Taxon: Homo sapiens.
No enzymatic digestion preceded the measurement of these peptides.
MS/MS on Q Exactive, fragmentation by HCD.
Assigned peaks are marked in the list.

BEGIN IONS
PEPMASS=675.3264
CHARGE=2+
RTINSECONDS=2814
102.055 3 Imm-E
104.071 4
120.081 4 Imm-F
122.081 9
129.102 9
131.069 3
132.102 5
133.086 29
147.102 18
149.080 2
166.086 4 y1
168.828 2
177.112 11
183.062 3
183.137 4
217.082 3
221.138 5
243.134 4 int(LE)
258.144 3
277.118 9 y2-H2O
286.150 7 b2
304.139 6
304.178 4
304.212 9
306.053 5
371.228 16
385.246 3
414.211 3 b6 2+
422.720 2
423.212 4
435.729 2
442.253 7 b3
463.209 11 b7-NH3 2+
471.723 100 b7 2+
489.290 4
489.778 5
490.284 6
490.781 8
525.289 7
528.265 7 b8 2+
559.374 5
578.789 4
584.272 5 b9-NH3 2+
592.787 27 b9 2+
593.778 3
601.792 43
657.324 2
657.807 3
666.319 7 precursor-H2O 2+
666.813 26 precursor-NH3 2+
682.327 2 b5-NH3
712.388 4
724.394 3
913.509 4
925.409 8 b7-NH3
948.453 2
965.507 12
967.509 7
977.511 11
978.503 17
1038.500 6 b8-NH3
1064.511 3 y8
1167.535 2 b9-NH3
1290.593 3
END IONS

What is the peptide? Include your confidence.
REREQQDLEF
Assignment confidence: confident
Competing matches: none found

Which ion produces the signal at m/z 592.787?
Peak m/z 592.787 -> b9 2+: the first 9 residues (REREQQDLE), charge 2+.

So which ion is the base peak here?
The annotation at m/z 471.723 is b7 2+, which stands for the first 7 residues (REREQQD), charge 2+.